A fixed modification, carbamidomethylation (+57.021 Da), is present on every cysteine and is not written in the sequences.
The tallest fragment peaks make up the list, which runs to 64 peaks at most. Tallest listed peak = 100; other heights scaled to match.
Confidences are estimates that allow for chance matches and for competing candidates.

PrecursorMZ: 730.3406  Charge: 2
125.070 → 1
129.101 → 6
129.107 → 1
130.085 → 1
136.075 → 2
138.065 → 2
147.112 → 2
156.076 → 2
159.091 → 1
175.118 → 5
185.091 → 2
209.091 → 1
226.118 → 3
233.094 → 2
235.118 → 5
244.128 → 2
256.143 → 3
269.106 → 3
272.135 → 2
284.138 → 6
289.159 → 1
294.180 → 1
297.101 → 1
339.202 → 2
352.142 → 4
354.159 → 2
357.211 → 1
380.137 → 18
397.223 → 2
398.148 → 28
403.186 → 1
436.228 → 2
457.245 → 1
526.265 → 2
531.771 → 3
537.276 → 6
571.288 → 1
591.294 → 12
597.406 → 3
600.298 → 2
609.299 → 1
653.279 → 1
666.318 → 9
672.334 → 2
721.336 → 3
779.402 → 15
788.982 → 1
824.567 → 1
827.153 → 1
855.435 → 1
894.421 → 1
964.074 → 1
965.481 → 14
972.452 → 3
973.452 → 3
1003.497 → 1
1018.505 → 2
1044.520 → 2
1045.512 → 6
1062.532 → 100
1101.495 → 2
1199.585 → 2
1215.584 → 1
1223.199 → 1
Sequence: EMHPWLETFNR
ID confidence: 99%
Elemental formula: C66H94N18O18S
Share of listed intensity explained: 79%
Cleavages seen: 9 of 10
Protein: Metallophosphoesterase (Fjoh_1623, A5FJG5)
Position in protein: 210-220
Residues whose order the peaks leave open: E1-M2
Fragment matches: imm(W) = 159.091; y1 = 175.118; a2 = 233.094; internal HP = 235.118; internal PW-CO = 256.143; internal MH = 269.106; y2-NH3 = 272.135; internal PW = 284.138; y2 = 289.159; b3-H2O = 380.137; internal PWL = 397.223; b3 = 398.148; y3 = 436.228; internal PWLE = 526.265; y8^2 = 531.771; y4 = 537.276; y9-H2O^2 = 591.294; y9^2 = 600.298; y5 = 666.318; parent-H2O^2 = 721.336; y6 = 779.402; y7 = 965.481; y8-H2O = 1044.520; y8-NH3 = 1045.512; y8 = 1062.532; y9 = 1199.585

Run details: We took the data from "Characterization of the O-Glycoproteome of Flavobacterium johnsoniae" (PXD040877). Material from Flavobacterium johnsoniae UW101 was analysed. Experimental condition: strain: UW101; extract: SDS-PAGE gel bands, trypsin digest. Protein digestion was performed with trypsin. Instrument of acquisition: Orbitrap Fusion Lumos.